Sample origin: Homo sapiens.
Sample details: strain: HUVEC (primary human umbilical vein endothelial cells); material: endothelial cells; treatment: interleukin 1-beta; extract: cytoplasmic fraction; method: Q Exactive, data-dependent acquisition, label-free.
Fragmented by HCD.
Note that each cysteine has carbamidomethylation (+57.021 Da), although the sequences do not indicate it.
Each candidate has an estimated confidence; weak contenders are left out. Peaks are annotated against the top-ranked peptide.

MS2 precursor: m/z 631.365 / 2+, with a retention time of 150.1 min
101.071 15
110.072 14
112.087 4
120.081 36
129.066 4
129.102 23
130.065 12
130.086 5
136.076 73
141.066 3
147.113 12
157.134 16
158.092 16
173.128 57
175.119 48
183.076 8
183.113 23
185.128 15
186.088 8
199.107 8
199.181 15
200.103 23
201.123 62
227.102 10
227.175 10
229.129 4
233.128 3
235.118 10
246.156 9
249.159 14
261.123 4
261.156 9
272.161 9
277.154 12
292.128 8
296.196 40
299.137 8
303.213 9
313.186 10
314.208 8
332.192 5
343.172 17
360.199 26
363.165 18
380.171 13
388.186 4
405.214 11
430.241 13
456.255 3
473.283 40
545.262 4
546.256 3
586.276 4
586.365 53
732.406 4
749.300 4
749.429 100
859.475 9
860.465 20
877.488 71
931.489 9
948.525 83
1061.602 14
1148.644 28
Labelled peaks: 175.119 y1; 246.156 y2; 360.199 y3; 473.283 y4; 586.365 y5; 749.429 y6; 877.488 y7; 948.525 y8; 1061.602 y9; 1148.644 y10; 201.123 b2; 314.208 b3; 158.092 y1-NH3; 229.129 y2-NH3; 343.172 y3-NH3; 456.255 y4-NH3; 732.406 y6-NH3; 860.465 y7-NH3; 183.113 b2-H2O; 296.196 b3-H2O; 173.128 a2; 157.134 int. LA-CO; 185.128 int. LA; 186.088 int. NA; 199.181 int. LI-CO; 200.103 int. AQ; 227.175 int. LI; 249.159 int. YL-CO; 272.161 int. SLA; 277.154 int. YL; 292.128 int. QY; 313.186 int. LAQ; 363.165 int. AQY; 405.214 int. QYL; 101.071 immonium Q; 112.087 immonium R-NH3; 136.076 immonium Y
Likeliest peptide: ISLAQYLINAR (prob. 0.99)
Elemental formula: C57H96N16O16 | Monoisotopic mass: 1260.7190 Da | Explained intensity: 80% | Bonds covered: 10 of 10 | Observed mass: 1260.715 Da | Residues whose order the peaks leave open: none